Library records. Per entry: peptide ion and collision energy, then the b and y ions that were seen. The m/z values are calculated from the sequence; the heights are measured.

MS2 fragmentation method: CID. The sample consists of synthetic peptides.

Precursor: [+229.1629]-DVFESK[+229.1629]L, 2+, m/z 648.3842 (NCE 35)
(345.197 6602) [b1]
(444.266 3501) [b2]
(476.289 100) [y6²⁺]
(489.360 1000) [y2]
(576.392 6401) [y3]
(582.837 5898) [b6²⁺]
(591.334 10000) [b3]
(705.434 2900) [y4]
(720.377 5098) [b4]
(807.409 800) [b5]
(852.503 6899) [y5]
(951.571 4900) [y6]

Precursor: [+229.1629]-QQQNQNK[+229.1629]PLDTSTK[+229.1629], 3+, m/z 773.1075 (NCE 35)
(358.229 600) [b1]
(376.276 800) [y1]
(477.323 500) [y2]
(486.287 500) [b2]
(564.355 600) [y3]
(614.346 700) [b3]
(664.378 5801) [b7²⁺]
(665.403 6699) [y4]
(674.416 1000) [y8²⁺]
(712.904 700) [b8²⁺]
(728.389 1100) [b4]
(731.438 1400) [y9²⁺]
(780.430 500) [y5]
(795.467 200) [y10²⁺]
(826.960 10000) [b10²⁺]
(852.488 800) [y11²⁺]
(856.447 700) [b5]
(877.484 400) [b11²⁺]
(893.514 400) [y6]
(916.518 500) [y12²⁺]
(921.000 400) [b12²⁺]
(970.490 1000) [b6]
(971.523 1300) [b13²⁺]
(980.547 1100) [y13²⁺]
(990.567 3701) [y7]
(1327.748 300) [b7]

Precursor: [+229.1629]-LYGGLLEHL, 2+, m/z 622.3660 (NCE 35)
(269.161 2400) [y2]
(343.254 400) [b1]
(398.203 600) [y3]
(506.318 400) [b2]
(511.287 400) [y4]
(556.819 8301) [b8²⁺]
(563.339 300) [b3]
(733.445 2900) [b5]
(738.414 200) [y7]
(846.529 3799) [b6]
(901.478 400) [y8]
(975.571 10000) [b7]

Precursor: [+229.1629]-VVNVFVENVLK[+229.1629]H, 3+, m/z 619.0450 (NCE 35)
(257.171 200) [y2²⁺]
(313.713 600) [y3²⁺]
(329.239 200) [b1]
(363.247 300) [y4²⁺]
(420.269 600) [y5²⁺]
(428.307 200) [b2]
(484.790 300) [y6²⁺]
(513.335 2200) [y2]
(534.324 400) [y7²⁺]
(542.350 700) [b3]
(607.858 100) [y8²⁺]
(626.419 1899) [y3]
(641.418 2500) [b4]
(725.487 500) [y4]
(763.948 300) [y11²⁺]
(788.487 3000) [b5]
(839.530 600) [y5]
(850.529 10000) [b11²⁺]
(887.555 1700) [b6]
(968.573 500) [y6]
(1016.598 900) [b7]
(1067.641 100) [y7]
(1130.641 400) [b8]
(1229.709 300) [b9]

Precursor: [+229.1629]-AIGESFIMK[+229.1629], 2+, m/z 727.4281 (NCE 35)
(301.207 10000) [b1]
(376.276 5498) [y1]
(384.238 100) [y4²⁺]
(414.291 3799) [b2]
(427.754 400) [y5²⁺]
(471.313 1300) [b3]
(507.316 5298) [y2]
(577.328 200) [y8²⁺]
(600.355 5000) [b4]
(620.400 2900) [y3]
(687.387 2900) [b5]
(767.469 2500) [y4]
(834.456 3201) [b6]
(854.501 6201) [y5]
(947.540 4199) [b7]
(983.543 2000) [y6]
(1040.565 9302) [y7]
(1078.580 4199) [b8]
(1153.649 6699) [y8]